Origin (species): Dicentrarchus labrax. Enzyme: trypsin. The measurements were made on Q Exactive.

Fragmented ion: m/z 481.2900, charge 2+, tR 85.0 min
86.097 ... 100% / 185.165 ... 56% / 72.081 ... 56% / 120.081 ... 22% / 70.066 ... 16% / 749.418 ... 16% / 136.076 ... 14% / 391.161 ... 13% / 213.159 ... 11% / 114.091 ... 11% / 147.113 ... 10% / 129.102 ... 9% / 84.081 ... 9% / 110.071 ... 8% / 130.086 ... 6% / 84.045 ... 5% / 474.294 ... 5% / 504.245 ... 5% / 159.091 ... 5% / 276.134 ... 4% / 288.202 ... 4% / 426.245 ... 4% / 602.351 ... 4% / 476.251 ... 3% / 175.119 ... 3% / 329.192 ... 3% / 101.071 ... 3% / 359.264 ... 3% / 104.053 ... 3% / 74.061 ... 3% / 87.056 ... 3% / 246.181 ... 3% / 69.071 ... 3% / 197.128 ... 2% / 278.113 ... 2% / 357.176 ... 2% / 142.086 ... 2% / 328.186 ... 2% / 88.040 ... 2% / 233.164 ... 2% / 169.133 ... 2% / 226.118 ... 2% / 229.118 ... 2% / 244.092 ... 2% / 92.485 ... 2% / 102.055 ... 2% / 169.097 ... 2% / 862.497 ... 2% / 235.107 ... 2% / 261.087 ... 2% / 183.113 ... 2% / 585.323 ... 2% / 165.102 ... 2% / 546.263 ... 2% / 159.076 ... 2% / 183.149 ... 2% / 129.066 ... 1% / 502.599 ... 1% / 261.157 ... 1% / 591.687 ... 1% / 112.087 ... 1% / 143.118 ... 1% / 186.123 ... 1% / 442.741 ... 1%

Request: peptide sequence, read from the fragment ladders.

A neutral mass of 960.565 Da follows from the precursor at m/z 481.2900 with charge 2+.

The y series goes from the C-terminus, and its starting value is water plus a proton (19.018):
y1 147.113: +128.095 = K
y2 246.181: +99.068 = V
y3 359.264: +113.083 = L/I
y4 474.294: +115.030 = D
y5 602.351: +128.057 = Q
y6 749.418: +147.067 = F
y7 862.497: +113.079 = L/I
Mass difference, last y ion to MH+: 99.08 = V

The peptide comes out as VIFQDLVK, calculated mass 960.564 Da. Caveat: nothing in these steps tells L from I.

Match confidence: 99%
Peak identities:
72.08	immonium V
84.05	immonium Q-NH3
84.08	immonium K-NH3
86.10	immonium L/I
88.04	immonium D
101.07	immonium Q
120.08	immonium F
129.10	y1-H2O
130.09	y1-NH3
147.11	y1
185.17	a2
213.16	b2
229.12	int DL
233.16	int IF-CO
244.09	int QD
246.18	y2
261.16	int IF
276.13	int FQ
328.19	int DLV
357.18	int QDL
359.26	y3
391.16	int FQD
474.29	y4
504.25	int IFQD
585.32	y5-NH3
602.35	y5
749.42	y6
862.50	y7